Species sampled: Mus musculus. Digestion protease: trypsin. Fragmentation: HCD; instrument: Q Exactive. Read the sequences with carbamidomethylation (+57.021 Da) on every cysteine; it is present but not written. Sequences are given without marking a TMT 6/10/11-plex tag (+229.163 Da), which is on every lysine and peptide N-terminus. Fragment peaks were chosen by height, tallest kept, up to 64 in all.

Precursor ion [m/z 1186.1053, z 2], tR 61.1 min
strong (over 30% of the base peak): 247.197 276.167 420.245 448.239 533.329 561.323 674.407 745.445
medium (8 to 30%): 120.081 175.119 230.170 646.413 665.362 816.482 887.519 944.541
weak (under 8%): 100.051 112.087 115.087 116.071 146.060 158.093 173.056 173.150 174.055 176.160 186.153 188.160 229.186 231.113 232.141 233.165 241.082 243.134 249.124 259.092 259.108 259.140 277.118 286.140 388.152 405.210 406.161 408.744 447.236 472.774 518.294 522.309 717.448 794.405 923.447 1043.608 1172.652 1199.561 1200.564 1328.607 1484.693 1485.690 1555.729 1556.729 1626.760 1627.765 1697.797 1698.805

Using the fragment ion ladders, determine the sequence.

In neutral form, the 2+ precursor at m/z 1186.1053 has a mass of 2370.196 Da.

Reading the y ions from the C-terminus, with water plus a proton (19.018) as the start:
y1 175.119: +156.101 = R
y2 276.167: +101.048 = T
y3 405.210: +129.043 = E
y4 518.294: +113.084 = L/I
y5 665.362: +147.068 = F
y6 794.405: +129.043 = E
y7 923.447: +129.042 = E
y9 1199.561: +276.114 = a gap that may be E + F (this step gives no order)
y10 1328.607: +129.046 = E
y 1484.693: +156.086 = a gap that may be R, or G + V (this step gives no order)
y 1555.729: +71.036 = A
y 1626.760: +71.031 = A
y 1697.797: +71.037 = A
Intact peptide (MH+) less the final y ion: 673.41 = residues not identified by this step

Reading from the N-terminal end, the b series starts at a proton (1.007):
b 448.239: +447.232 = a gap that may be A + M(+15.99), or M + S, after taking off the terminal +229.16 (this step gives no order)
b 561.323: +113.084 = L/I
b 674.407: +113.084 = L/I
b 745.445: +71.038 = A
b 816.482: +71.037 = A
b 887.519: +71.037 = A
b 944.541: +57.022 = G
b 1043.608: +99.067 = V
b 1172.652: +129.044 = E

What the steps support is <gap 447.232>LLAAAGVE<gap 276.114>EEFLETR; they leave the rest open. Each L may be isoleucine.

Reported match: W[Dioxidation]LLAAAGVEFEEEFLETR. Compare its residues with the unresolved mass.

447.232 = [TMT6plex]-W[Dioxidation] (calculated 447.232)
276.114 = FE (calculated 276.111)
Calculated mass 2370.195 Da; observed 2370.196 Da.

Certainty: high, 90%
Assigned peaks: b1 at 448.239, b2 at 561.323, b3 at 674.407, a2 at 533.329, y2 at 276.167, b4 at 745.445, a1 at 420.245, cleaved tag at 230.170, b5 at 816.482, y1 at 175.119, imm F at 120.081, b7 at 944.541, b6 at 887.519, a3 at 646.413, y5 at 665.362, y1-NH3 at 158.093, y6 at 794.405, y7 at 923.447, int EF at 277.118, int EE-H2O at 241.082, int EE at 259.092, y12 isotope at 1485.690, y14 isotope at 1627.765, y2-NH3 at 259.140, b8 at 1043.608, int EF-CO at 249.124, y13 isotope at 1556.729, y12 at 1484.693, int EFE at 406.161, int GVE at 286.140, y9 isotope at 1200.564, y14 at 1626.760, y13 at 1555.729, y15 isotope at 1698.805, y9 at 1199.561, b9 at 1172.652, imm R-NH3 at 112.087, y3 at 405.210, int EFE-H2O at 388.152, y15 at 1697.797, a4 at 717.448, y4 at 518.294, int EF-H2O at 259.108, y10 at 1328.607, int LE at 243.134